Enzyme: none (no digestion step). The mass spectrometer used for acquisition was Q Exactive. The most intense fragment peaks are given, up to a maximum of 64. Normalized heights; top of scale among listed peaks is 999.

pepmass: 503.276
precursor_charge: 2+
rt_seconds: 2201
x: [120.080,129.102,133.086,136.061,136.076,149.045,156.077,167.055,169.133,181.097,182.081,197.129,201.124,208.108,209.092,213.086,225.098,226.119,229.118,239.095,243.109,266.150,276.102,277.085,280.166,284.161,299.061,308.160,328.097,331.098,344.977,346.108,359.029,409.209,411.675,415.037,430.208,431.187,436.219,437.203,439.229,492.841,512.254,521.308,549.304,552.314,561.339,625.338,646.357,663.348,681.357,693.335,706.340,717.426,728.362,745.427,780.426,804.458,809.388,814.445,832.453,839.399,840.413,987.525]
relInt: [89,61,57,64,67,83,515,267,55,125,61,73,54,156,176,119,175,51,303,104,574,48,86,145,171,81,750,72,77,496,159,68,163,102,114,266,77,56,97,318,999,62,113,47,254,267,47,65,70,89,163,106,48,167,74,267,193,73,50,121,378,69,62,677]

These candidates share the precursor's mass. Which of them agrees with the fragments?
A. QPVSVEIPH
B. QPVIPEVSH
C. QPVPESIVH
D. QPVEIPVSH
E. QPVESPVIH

D.

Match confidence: 99%
Annotated peaks: y4 = 439.229, y2 = 243.109, y1 = 156.077, b8-18 = 832.453, b4-17 = 437.203, VE internal = 229.118, y5 = 552.314, b7-18 = 745.427, b5-18 = 549.304, y7 = 780.426, b2-17 = 209.092, y2-18 = 225.098, y6 = 681.357, b2-18 = 208.108, b4-18 = 436.219, y6-18 = 663.348, PVS internal = 284.161, PV internal = 197.129, b3-17 = 308.160, b6-18 = 646.357, PV-28 internal = 169.133, VE-28 internal = 201.124, b2 = 226.119, PVS-18 internal = 266.150